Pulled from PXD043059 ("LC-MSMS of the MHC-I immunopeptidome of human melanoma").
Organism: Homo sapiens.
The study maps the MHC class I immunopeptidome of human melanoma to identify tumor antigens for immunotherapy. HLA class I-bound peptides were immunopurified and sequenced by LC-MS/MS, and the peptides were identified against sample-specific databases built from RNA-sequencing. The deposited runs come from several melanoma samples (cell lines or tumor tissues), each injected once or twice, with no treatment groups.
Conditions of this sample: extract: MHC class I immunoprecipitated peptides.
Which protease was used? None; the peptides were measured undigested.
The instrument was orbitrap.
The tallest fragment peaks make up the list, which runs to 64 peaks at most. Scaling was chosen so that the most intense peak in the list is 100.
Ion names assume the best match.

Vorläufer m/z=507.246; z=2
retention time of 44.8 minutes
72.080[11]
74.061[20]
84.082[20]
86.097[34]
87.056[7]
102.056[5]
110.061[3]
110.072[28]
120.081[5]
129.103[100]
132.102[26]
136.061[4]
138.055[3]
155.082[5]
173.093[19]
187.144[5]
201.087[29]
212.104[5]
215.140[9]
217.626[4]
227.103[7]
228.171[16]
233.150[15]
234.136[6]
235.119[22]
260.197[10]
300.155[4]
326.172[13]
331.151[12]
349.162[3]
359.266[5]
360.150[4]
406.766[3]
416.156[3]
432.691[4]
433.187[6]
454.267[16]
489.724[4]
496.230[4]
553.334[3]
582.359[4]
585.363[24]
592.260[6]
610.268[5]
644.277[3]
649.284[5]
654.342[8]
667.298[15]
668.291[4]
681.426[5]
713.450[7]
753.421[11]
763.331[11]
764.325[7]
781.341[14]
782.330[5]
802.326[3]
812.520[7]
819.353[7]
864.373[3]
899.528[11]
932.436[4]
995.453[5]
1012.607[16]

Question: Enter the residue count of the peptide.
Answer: A total of 9 residues.

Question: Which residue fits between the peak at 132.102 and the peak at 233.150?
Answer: Spacing 101.048 -> threonine (T), residue mass 101.048.

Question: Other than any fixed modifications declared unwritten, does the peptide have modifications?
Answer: Nope.

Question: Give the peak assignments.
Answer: y1 at 132.102 | y2 at 233.150 | b2 at 235.119 | b3 at 349.162 | b4 at 496.230 | b5 at 610.268 | b6 at 667.298 | b7 at 781.341 | y2-H2O at 215.140 | b3-H2O at 331.151 | b5-H2O at 592.260 | b6-H2O at 649.284 | b7-H2O at 763.331 | b8-H2O at 864.373 | b8-H2O²⁺ at 432.691 | b8-NH3²⁺ at 433.187 | int PNFNGN at 644.277 | immonium T at 74.061 | immonium L/I at 86.097 | immonium N at 87.056 | immonium H at 110.072 | immonium F at 120.081

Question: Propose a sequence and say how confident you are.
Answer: HPNFNGNTL (prob. 0.99)
Likely co-fragmented peptide: AEVKPEVKI (2+), giving b2 at 201.087 | y2 at 260.197 | b3 at 300.155 | y3 at 359.266 | y5 at 585.363 | b6 at 654.342 | y7 at 812.520